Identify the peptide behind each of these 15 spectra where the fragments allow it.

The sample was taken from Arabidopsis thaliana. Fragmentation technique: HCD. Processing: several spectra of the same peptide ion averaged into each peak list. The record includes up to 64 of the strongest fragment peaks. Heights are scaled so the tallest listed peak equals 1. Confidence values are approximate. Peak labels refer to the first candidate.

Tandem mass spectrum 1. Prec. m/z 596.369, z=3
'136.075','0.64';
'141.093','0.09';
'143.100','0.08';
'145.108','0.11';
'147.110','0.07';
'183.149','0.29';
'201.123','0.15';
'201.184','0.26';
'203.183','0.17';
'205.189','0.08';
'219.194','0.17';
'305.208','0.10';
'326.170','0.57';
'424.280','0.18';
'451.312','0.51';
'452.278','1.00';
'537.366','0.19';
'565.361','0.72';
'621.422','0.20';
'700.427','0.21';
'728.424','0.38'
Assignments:
451.312 y1
621.422 y3
452.278 b1
565.361 b2
728.424 b3
424.280 a1
537.366 a2
700.427 a3
326.170 internal PLD
136.075 Y immonium
305.208 cleaved tag
Peptide: (itraq8)-FLYPLDIGIK(itraq8) (confidence 99%)
Theoretical neutral mass: 1786.0854 Da; Backbone bonds with an ion: 5 of 9; Source protein: Formate--tetrahydrofolate ligase (THFS, Q9SPK5); Order not shown by the fragments: P4-I7, G8-I9

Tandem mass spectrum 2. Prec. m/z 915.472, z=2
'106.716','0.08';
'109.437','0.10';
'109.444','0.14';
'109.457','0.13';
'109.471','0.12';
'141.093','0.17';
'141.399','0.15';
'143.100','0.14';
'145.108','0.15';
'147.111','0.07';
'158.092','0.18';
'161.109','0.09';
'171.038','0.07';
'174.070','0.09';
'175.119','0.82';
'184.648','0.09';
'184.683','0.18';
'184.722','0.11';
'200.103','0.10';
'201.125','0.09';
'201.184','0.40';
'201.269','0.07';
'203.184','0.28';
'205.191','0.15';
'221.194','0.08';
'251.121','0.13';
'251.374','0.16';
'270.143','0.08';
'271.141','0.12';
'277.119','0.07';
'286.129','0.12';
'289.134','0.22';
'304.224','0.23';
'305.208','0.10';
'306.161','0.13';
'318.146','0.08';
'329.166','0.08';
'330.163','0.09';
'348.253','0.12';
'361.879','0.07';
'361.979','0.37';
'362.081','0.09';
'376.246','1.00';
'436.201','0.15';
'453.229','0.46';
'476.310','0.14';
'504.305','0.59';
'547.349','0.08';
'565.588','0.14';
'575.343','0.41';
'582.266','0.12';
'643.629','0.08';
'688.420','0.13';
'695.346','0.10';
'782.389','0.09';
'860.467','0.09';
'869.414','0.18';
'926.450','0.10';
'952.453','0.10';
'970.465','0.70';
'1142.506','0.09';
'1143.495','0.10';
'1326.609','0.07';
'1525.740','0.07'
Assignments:
175.119 y1
306.161 y2
453.229 y3
582.266 y4
695.346 y5
782.389 y6
869.414 y7
970.465 y8
1142.506 y10
1326.609 y12
376.246 b1
504.305 b2
575.343 b3
688.420 b4
860.467 b6
158.092 y1-NH3
289.134 y2-NH3
436.201 y3-NH3
952.453 y8-H2O
348.253 a1
476.310 a2
547.349 a3
200.103 internal QA
201.125 internal SL
277.119 internal EF
330.163 internal SLE
305.208 cleaved tag
1143.495 y10 M+1
Peptide: (itraq8)-AQALGDTSSLEFMR (confidence 99%)
Theoretical neutral mass: 1828.9296 Da; Backbone bonds with an ion: 12 of 13; Source protein: Heat shock protein 90-5, chloroplastic (HSP90-5, Q9SIF2); Order not shown by the fragments: G5-D6

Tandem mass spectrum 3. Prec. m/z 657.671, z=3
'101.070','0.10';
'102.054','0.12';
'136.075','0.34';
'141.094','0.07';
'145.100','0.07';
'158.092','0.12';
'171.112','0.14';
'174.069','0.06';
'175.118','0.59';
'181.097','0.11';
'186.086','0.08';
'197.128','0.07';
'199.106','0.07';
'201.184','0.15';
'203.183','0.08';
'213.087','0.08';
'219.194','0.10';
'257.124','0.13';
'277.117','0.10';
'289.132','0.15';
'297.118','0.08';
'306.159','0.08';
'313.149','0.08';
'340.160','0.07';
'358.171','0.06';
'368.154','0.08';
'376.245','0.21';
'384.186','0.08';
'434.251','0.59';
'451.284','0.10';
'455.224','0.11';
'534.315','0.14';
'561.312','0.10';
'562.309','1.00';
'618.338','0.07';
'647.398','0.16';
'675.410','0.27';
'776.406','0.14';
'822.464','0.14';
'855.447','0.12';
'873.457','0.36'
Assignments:
175.118 y1
306.159 y2
561.312 y5
618.338 y6
776.406 y8
873.457 y9
434.251 b1
562.309 b2
822.464 b4
158.092 y1-NH3
289.132 y2-NH3
855.447 y9-H2O
534.315 a2
647.398 a3
171.112 internal PT-CO
181.097 internal PT-H2O
186.086 internal GGA
199.106 internal PT
257.124 internal GGAA
277.117 internal FE
313.149 internal PTGG
384.186 internal PTGGA
455.224 internal PTGGAA
101.070 Q immonium
102.054 E immonium
Peptide: (itraq8)-EQIFEM(ox)PTGGAAIMR (confidence 99%)
Theoretical neutral mass: 1969.9908 Da; Backbone bonds with an ion: 9 of 14; Order not shown by the fragments: I3-F4, E5-M6, T8-G9, A11-I13

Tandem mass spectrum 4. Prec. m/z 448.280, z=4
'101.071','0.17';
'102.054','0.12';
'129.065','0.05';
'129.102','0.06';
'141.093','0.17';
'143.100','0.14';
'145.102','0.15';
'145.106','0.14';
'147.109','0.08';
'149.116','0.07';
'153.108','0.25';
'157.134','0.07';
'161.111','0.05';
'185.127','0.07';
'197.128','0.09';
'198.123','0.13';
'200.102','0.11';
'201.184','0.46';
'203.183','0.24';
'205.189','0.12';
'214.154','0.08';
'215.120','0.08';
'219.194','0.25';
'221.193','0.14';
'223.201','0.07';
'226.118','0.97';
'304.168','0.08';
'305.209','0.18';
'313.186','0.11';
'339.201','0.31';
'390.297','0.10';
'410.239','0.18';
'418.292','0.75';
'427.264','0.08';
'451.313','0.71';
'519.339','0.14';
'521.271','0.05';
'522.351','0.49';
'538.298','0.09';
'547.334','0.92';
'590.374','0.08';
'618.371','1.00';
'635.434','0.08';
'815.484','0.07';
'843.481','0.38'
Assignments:
451.313 y1
522.351 y2
635.434 y3
418.292 b1
547.334 b2
618.371 b3
843.481 b5
390.297 a1
519.339 a2
590.374 a3
815.484 a5
157.134 internal LA-CO
185.127 internal LA
198.123 internal PQ-CO
200.102 internal AQ
226.118 internal PQ
313.186 internal QLA
339.201 internal PQL
410.239 internal APQL
538.298 internal PQLAQ
101.071 Q immonium
102.054 E immonium
305.209 cleaved tag
Peptide: (itraq8)-LEAPQLAQIAK(itraq8) (confidence 99%)
Theoretical neutral mass: 1789.0923 Da; Backbone bonds with an ion: 7 of 10; Source protein: ATP synthase subunit delta, chloroplastic (ATPD, Q9SSS9); Order not shown by the fragments: P4-Q5, L6-Q8

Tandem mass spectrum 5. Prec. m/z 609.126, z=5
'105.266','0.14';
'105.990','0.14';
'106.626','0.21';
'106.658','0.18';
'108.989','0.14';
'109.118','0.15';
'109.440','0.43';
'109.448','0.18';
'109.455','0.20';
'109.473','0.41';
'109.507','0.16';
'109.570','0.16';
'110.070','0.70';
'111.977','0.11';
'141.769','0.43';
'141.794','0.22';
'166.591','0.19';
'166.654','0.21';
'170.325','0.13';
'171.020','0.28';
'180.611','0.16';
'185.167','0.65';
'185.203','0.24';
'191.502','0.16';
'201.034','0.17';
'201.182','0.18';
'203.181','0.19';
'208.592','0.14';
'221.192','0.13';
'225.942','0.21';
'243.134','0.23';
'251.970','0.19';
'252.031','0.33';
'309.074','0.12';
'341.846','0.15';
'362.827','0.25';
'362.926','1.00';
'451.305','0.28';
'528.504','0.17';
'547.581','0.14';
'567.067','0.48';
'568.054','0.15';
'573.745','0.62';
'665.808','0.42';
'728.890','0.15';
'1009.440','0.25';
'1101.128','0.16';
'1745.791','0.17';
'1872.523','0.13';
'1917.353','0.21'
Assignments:
451.305 y1
1009.440 b7
573.745 b8++
665.808 b10++
110.070 H immonium
Peptide: (itraq8)-DSNDGSEHALLVELEALENHLK(itraq8) (confidence 60%)

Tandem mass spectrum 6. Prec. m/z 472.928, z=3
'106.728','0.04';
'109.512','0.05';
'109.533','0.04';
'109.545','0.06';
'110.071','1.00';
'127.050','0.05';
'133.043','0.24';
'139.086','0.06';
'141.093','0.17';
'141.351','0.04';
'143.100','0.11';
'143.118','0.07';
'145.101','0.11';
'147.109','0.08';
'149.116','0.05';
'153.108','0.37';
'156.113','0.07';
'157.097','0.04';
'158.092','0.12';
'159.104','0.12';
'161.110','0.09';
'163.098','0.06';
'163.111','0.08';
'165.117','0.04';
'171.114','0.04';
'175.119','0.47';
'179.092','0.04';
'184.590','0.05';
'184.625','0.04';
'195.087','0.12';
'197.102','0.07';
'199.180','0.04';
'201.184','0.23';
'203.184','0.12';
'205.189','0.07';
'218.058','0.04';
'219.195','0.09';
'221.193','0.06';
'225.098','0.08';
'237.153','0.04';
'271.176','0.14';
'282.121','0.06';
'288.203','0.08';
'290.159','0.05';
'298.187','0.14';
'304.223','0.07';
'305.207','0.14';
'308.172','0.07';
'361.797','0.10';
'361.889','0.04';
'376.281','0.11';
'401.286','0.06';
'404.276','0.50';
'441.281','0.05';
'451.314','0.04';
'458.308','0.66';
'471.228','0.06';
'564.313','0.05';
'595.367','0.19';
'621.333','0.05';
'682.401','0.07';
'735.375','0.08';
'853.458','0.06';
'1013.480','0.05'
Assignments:
175.119 y1
288.203 y2
401.286 y3
458.308 y4
595.367 y5
298.187 y5++
682.401 y6
853.458 y8
404.276 b1
564.313 b2
621.333 b3
735.375 b4
158.092 y1-NH3
271.176 y2-NH3
441.281 y4-NH3
471.228 b6-H2O++
143.118 internal GL-CO
171.114 internal GL
195.087 internal HG
197.102 internal SH-CO
218.058 internal C(cam)G
225.098 internal SH
282.121 internal SHG
308.172 internal HGL
110.071 H immonium
133.043 C(cam) immonium
305.207 cleaved tag
Peptide: (itraq8)-VC(cam)GNSHGLIR (confidence 99%)
Theoretical neutral mass: 1415.7610 Da; Backbone bonds with an ion: 9 of 9; Source protein: Small ribosomal subunit protein uS14z/uS14y/uS14x (RPS29A, Q680P8); Order not shown by the fragments: none

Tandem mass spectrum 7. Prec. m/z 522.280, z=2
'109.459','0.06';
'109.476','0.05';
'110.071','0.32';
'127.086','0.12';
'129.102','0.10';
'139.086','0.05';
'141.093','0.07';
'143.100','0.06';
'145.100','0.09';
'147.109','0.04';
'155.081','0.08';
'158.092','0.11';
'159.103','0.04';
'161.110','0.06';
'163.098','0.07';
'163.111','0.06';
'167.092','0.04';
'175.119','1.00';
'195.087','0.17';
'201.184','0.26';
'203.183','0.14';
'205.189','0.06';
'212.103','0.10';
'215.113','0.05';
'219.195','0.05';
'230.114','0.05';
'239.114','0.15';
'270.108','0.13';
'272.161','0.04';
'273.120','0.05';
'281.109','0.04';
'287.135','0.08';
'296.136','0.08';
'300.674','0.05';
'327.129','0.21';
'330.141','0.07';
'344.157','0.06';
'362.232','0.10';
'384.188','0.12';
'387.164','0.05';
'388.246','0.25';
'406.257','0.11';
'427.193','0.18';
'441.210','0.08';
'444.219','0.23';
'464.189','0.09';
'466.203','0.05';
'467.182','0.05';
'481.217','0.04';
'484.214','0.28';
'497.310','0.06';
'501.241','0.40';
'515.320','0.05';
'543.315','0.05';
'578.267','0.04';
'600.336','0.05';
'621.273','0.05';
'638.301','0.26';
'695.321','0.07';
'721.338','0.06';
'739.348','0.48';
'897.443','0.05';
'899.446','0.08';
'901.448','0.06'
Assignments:
175.119 y1
444.219 y4
501.241 y5
638.301 y6
406.257 b1
543.315 b2
600.336 b3
158.092 y1-NH3
273.120 y2-NH3
330.141 y3-NH3
427.193 y4-NH3
484.214 y5-NH3
621.273 y6-NH3
515.320 a2
127.086 internal GP-CO
155.081 internal GP
167.092 internal HG-CO
195.087 internal HG
212.103 internal GPG
270.108 internal PGD
327.129 internal GPGD
110.071 H immonium
Peptide: (itraq8)-THGPGDR (confidence 98%)
Theoretical neutral mass: 1042.5463 Da; Backbone bonds with an ion: 4 of 6; Source protein: Cytochrome b6-f complex iron-sulfur subunit, chloroplastic (petC, Q9ZR03); Order not shown by the fragments: P4-D6

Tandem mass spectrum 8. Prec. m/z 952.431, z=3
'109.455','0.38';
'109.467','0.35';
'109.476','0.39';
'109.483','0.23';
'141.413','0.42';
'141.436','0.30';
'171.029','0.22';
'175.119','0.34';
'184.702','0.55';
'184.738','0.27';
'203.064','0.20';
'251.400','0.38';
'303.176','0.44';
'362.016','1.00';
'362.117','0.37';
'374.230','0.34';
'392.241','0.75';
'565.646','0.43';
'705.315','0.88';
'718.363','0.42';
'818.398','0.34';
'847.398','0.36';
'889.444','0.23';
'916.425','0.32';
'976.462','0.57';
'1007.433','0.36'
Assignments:
175.119 y1
303.176 y2
705.315 y6
818.398 y7
889.444 y8
976.462 y9
392.241 b1
718.363 b4
847.398 b5
1007.433 b6
203.064 internal DS
Peptide: (itraq8)-SPNDEC(cam)IVDDSDDISALGSEEQR (confidence 90%)
Theoretical neutral mass: 2854.2717 Da; Backbone bonds with an ion: 10 of 22; Source protein: Fructose-1,6-bisphosphatase 1, chloroplastic (CFBP1, P25851); Order not shown by the fragments: P2-D4, I7-I14, G18-E21

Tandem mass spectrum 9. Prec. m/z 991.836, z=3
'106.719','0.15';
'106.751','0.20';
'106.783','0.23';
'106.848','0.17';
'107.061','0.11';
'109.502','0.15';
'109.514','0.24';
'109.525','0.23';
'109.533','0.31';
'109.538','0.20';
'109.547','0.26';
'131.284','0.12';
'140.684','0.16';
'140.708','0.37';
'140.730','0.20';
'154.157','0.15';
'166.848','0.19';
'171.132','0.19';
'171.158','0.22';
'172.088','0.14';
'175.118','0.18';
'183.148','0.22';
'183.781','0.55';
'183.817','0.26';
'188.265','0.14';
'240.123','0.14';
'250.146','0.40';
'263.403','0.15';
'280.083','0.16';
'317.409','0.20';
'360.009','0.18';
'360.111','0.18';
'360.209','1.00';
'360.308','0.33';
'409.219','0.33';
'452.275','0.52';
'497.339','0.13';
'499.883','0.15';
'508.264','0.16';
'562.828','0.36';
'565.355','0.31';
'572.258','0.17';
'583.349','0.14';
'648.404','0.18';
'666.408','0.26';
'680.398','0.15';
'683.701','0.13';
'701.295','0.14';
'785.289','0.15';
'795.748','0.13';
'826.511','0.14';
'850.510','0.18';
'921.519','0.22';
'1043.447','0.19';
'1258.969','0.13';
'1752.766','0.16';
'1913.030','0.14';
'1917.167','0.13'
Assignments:
175.118 y1
409.219 y3
1043.447 y8
452.275 b1
565.355 b2
666.408 b3
850.510 b5
921.519 b6
648.404 b3-H2O
1913.030 b15-H2O
Peptide: (itraq8)-FITPSAPPTFEEPLVNYNQDAYR (confidence 90%)
Theoretical neutral mass: 2972.4863 Da; Backbone bonds with an ion: 8 of 22; Order not shown by the fragments: P4-S5, P7-V15, N16-D20, A21-Y22

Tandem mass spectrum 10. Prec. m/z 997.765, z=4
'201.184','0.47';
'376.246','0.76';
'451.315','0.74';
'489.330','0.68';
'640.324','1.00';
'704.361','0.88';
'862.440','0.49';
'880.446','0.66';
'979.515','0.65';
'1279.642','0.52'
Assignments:
451.315 y1
1279.642 y9
640.324 y9++
376.246 b1
489.330 b2
880.446 b6
979.515 b7
862.440 b6-H2O
Peptide: (itraq8)-ALSC(cam)GSVNSNLAAC(cam)IGYVLQGGVIPPAC(cam)C(cam)SGVK(itraq8) (confidence 60%)

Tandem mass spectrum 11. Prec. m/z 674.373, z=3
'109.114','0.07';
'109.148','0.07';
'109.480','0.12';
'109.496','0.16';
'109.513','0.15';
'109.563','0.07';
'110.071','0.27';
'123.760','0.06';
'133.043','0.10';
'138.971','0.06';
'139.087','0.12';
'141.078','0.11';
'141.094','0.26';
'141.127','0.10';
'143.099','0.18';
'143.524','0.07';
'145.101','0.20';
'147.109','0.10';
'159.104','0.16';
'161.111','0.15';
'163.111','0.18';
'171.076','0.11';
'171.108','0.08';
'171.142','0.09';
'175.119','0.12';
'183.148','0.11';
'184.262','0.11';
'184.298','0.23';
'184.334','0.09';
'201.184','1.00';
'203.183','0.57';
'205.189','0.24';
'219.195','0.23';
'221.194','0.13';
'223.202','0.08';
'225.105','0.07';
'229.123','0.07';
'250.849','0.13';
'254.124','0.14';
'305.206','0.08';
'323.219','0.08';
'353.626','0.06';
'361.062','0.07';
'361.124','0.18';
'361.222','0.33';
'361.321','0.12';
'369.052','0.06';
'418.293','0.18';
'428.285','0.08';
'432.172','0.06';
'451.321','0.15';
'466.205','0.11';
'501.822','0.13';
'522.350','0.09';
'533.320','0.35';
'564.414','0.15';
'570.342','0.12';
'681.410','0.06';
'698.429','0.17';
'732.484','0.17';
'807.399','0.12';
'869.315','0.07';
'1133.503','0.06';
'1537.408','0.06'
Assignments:
451.321 y1
522.350 y2
732.484 y4
501.822 y6++
418.293 b1
533.320 b2
807.399 b4
1133.503 b7
133.043 C(cam) immonium
305.206 cleaved tag
Peptide: (itraq8)-LDC(cam)NPDNRPLAK(itraq8) (confidence 90%)
Theoretical neutral mass: 2020.0985 Da; Backbone bonds with an ion: 8 of 11; Source protein: Thioredoxin F1, chloroplastic (At3g02730, Q9XFH8); Order not shown by the fragments: C3-N4, P5-D6, P9-L10

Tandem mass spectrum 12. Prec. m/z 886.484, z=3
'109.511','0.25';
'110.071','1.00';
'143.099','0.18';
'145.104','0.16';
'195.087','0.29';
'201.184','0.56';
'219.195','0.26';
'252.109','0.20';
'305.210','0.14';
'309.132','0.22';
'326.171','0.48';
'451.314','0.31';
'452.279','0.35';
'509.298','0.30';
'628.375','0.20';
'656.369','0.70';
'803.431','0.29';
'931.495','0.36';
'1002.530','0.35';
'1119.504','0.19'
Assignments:
451.314 y1
452.279 b1
509.298 b2
656.369 b3
803.431 b4
931.495 b5
1002.530 b6
628.375 a3
195.087 internal HG
252.109 internal NH
309.132 internal NHG
326.171 internal PLD
110.071 H immonium
305.210 cleaved tag
Peptide: (itraq8)-FGFFQAINHGVPLDVMEK(itraq8) (confidence 90%)
Theoretical neutral mass: 2656.4297 Da; Backbone bonds with an ion: 7 of 17; Source protein: Probable 2-oxoacid dependent dioxygenase (GSL-OH, Q9SKK4); Order not shown by the fragments: I7-E17

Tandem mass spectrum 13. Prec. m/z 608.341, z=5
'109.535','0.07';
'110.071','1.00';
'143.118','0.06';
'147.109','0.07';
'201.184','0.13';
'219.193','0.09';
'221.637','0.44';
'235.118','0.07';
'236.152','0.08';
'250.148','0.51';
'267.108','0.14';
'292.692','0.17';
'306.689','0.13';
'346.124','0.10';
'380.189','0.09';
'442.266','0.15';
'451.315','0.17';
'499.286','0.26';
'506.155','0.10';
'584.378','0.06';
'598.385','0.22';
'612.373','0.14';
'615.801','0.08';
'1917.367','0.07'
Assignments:
451.315 y1
598.385 y2
442.266 b1
221.637 b1++
499.286 b2
250.148 b2++
612.373 b3
306.689 b3++
615.801 b8++
584.378 a3
235.118 internal PH
267.108 internal HE
346.124 internal TED
380.189 internal IHE
506.155 internal C(cam)TED
110.071 H immonium
Peptide: (itraq8)-HGIIC(cam)TEDLIHEILTVGPHFK(itraq8) (confidence 90%)
Theoretical neutral mass: 3036.6680 Da; Backbone bonds with an ion: 6 of 20; Source protein: Large ribosomal subunit protein uL30y (RPL7B, P60040); Order not shown by the fragments: I4-D8, L9-H19

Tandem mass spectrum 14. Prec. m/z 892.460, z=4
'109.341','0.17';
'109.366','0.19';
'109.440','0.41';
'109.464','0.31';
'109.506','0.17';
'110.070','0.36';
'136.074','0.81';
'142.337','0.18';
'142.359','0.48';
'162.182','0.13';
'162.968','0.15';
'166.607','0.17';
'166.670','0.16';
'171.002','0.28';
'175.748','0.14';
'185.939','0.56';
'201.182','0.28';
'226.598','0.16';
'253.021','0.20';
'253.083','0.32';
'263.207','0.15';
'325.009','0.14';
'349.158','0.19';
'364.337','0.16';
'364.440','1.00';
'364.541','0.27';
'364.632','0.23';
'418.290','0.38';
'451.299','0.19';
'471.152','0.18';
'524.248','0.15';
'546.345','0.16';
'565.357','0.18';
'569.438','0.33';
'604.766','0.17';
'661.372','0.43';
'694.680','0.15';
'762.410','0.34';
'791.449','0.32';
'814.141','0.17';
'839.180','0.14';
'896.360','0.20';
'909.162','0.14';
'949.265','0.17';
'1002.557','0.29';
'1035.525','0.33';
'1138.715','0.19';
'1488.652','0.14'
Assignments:
451.299 y1
565.357 y2
791.449 y4
1002.557 y6
418.290 b1
546.345 b3
661.372 b4
762.410 b5
1035.525 b8-H2O
349.158 internal PNH
110.070 H immonium
136.074 Y immonium
Peptide: (itraq8)-LGADTFGSLYLNPDGMFPNHIPNPENK(itraq8) (confidence 90%)
Theoretical neutral mass: 3565.8125 Da; Backbone bonds with an ion: 8 of 26; Order not shown by the fragments: G2-A3, F6-I21, P22-N23, P24-E25

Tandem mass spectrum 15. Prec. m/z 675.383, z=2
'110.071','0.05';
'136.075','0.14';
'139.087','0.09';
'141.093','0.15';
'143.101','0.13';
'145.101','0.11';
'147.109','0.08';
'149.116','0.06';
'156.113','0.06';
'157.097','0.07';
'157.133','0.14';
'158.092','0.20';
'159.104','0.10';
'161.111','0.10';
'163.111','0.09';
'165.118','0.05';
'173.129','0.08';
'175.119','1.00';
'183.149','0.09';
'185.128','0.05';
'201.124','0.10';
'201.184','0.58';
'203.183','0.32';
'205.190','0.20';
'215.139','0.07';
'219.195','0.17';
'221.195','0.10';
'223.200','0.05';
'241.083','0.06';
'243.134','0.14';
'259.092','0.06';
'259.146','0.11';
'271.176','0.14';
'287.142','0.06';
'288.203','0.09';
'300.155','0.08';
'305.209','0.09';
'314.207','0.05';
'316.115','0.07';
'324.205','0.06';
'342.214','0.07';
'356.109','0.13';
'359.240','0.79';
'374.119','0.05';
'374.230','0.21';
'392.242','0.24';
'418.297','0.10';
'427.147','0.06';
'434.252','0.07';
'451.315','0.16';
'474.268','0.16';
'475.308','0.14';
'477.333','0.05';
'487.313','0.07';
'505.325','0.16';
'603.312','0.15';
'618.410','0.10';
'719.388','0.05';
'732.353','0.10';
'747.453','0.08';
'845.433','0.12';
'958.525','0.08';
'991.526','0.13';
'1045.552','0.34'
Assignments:
175.119 y1
288.203 y2
359.240 y3
474.268 y4
603.312 y5
732.353 y6
845.433 y7
958.525 y8
392.242 b1
505.325 b2
618.410 b3
747.453 b4
991.526 b6
158.092 y1-NH3
271.176 y2-NH3
342.214 y3-NH3
487.313 b2-H2O
477.333 a2
157.133 internal AI-CO
185.128 internal AI
215.139 internal LE-CO
241.083 internal EE-H2O
243.134 internal LE
259.092 internal EE
300.155 internal DAI
316.115 internal EDA
356.109 internal EED-H2O
374.119 internal EED
305.209 cleaved tag
Peptide: (itraq8)-SLLEEDAIR (confidence 99%)
Theoretical neutral mass: 1348.7505 Da; Backbone bonds with an ion: 8 of 8; Source protein: Catalase-2 (CAT2, P25819); Order not shown by the fragments: none